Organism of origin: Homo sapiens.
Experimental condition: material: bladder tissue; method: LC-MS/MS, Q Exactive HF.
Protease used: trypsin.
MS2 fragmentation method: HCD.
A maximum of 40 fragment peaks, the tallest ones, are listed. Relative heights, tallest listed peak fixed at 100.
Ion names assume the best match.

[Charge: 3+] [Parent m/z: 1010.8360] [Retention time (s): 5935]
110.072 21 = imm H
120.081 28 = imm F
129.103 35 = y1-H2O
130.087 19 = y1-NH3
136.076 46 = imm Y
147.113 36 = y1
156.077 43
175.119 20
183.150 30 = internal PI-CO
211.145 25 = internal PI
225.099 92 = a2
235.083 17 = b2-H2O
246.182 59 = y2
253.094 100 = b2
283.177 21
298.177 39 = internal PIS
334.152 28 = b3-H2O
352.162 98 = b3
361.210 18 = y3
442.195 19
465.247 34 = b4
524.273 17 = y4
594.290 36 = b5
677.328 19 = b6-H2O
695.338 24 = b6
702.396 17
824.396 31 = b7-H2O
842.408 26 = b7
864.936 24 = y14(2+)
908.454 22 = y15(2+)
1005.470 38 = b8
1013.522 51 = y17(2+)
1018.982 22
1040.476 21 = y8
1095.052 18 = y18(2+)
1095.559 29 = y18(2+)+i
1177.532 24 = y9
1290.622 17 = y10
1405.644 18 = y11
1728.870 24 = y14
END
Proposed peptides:
  N[+0.9840]HVLETFYPISPIIDLHEC[+57.0215]NIYDVK 99%
Modifications: deamidation on N1 and carbamidomethylation on C19; Molecular formula: C139H208N32O42S; Matched intensity: 89%; Bonds covered: 17 of 24; Source protein: Large ribosomal subunit protein mL37 (MRPL37, Q9BZE1); Position in protein: 250-274; Taxon: Homo sapiens; Measured neutral mass: 3029.486 Da; Residues the ladder does not order: N1-H2, P9-I10, P12-I14, E18-I21